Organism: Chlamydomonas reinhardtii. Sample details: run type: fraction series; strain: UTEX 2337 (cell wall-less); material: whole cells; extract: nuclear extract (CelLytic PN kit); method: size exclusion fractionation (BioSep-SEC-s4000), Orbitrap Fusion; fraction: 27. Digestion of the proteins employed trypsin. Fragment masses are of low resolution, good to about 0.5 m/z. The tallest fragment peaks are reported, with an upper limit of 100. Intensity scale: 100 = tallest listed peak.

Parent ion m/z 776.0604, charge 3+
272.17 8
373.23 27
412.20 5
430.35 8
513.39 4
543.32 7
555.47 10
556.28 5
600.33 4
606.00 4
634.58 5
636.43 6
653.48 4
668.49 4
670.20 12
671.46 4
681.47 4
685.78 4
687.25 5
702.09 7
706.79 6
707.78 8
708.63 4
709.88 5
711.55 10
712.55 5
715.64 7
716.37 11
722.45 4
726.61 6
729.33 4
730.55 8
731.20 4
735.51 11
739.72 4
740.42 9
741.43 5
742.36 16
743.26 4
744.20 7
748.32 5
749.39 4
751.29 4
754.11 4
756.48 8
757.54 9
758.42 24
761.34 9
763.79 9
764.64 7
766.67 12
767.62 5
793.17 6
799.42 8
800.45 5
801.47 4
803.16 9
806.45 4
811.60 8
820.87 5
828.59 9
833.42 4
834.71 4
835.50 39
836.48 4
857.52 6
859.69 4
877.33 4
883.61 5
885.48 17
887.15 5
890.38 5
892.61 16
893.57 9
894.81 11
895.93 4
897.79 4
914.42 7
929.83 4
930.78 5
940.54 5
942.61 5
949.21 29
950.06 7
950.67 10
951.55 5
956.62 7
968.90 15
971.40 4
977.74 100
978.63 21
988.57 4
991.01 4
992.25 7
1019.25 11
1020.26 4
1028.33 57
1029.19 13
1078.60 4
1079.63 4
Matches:
#1 GRGGGSAAVVAAAAGGGAMDAQLGTPR	0.99
Molecular formula: C94H160N34O33S
Calculated mass: 2325.1608 Da
Precursor error: -0.6 ppm
Matched intensity: 34%
Backbone bonds with an ion: 7 of 26
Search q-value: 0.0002
From protein: Uncharacterized protein (CHLRE_09g394350v5, A0A2K3DDA3)
Location: 1657-1683
Organism: Chlamydomonas reinhardtii
Measured neutral mass: 2325.159 Da
Residues the ladder does not order: G1-A18, Q22-L23, P26-R27
Peaks accounted for: 977.74: b24++, 1028.33: b25++ or y24++, 949.21: b23++, 373.23: y3, 892.61: b22++ or y20++, 742.36: y7, 670.20: b18++, 735.51: b19++, 828.59: b21++, 272.17: y2, 430.35: y4, 857.52: y8, 743.26: y7 M+1, 988.57: y9, 671.46: y6